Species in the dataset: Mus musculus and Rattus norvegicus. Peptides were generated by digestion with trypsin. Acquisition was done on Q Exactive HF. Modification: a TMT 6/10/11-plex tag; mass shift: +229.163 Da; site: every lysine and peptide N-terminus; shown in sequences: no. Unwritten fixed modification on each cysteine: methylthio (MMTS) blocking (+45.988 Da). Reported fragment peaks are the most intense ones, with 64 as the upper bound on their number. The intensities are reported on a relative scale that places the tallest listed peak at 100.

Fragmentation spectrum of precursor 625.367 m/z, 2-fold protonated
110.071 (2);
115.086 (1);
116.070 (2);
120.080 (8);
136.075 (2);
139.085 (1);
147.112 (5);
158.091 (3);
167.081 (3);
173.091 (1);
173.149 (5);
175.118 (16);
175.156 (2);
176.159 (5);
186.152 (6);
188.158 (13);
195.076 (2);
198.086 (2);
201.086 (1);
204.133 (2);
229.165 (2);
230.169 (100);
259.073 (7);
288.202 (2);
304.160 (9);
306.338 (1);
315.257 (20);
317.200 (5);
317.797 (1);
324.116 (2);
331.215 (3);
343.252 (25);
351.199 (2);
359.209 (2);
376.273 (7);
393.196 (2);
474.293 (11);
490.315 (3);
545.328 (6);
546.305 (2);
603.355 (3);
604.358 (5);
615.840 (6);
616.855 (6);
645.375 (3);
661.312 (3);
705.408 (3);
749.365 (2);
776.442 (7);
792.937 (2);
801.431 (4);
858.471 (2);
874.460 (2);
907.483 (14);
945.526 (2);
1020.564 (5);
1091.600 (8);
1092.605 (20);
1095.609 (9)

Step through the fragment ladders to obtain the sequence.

The precursor is at m/z 625.367, its charge is 2+, and its neutral mass is 1248.719 Da.

y series read C-terminus first; origin at water plus a proton (19.018):
y1 376.273: +357.255 = K(+229.16)
y2 490.315: +114.042 = N
y3 604.358: +114.043 = N
y4 705.408: +101.050 = T
y5 776.442: +71.034 = A
y6 907.483: +131.041 = M
Intact peptide (MH+) less the final y ion: 342.24 = L/I with the terminal +229.16

The b ladder begins at 1.007 (a proton) and is read from the N-terminus:
b1 343.252: +342.245 = L/I with the terminal +229.16
b2 474.293: +131.041 = M
b3 545.328: +71.035 = A
b 874.460: +329.132 = a stretch of undetermined residues
Step from the last b ion to MH+ less water: 357.26 = K(+229.16)

With a calculated mass of 1248.727 Da, IMATNNK is the matched peptide. The steps do not tell L from I, so the letters chosen there are not shown by the ladders.

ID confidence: confident
Fragment ions: 230.169 (tag ion), 315.257 (a1), 343.252 (b1), 376.273 (y1), 474.293 (b2), 490.315 (y2), 545.328 (b3), 604.358 (y3), 616.855 (precursor-NH3++), 705.408 (y4), 776.442 (y5), 874.460 (b6), 907.483 (y6)